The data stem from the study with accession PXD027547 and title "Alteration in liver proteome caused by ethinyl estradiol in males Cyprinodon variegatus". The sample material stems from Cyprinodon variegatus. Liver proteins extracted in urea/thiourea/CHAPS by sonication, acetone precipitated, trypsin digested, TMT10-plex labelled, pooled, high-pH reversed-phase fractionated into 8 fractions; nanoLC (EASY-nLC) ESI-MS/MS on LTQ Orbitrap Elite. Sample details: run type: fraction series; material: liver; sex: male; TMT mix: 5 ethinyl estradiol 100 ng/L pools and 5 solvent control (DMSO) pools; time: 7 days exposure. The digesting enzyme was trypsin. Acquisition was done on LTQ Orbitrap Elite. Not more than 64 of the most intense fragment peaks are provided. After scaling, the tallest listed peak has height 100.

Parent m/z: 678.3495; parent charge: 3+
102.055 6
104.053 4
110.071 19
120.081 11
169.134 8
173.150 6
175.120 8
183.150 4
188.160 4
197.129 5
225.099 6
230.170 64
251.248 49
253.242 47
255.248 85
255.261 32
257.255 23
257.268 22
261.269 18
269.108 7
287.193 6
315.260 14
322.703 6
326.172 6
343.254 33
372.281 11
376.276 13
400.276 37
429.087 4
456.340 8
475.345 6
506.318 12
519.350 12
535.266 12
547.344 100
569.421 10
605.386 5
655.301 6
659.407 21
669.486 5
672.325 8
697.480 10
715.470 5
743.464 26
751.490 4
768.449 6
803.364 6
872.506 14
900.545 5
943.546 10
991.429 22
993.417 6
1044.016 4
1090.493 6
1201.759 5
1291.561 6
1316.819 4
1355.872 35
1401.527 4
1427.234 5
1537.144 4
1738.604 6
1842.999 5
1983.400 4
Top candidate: [+229.1629]-GLFPVEAVGMMHSIC[+57.0215]R (99%)
Mass error: +0.4 ppm
Backbone bonds with an ion: 11 of 15
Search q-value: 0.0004
Order not fixed by the main ion series: P4-V5, G9-M10, S13-C15
Explained peaks:
Imm-E: 102.055
Imm-M: 104.053
Imm-H: 110.071
Imm-F: 120.081
y1: 175.120
intact tag: 230.170
b1: 287.193
internal PVE: 326.172
a2: 372.281
b2: 400.276
a3: 519.350
y4: 535.266
b3: 547.344
y5-NH3: 655.301
y5: 672.325
a5: 715.470
b5: 743.464
y6: 803.364
b6: 872.506
b7: 943.546
y8: 991.429
y9: 1090.493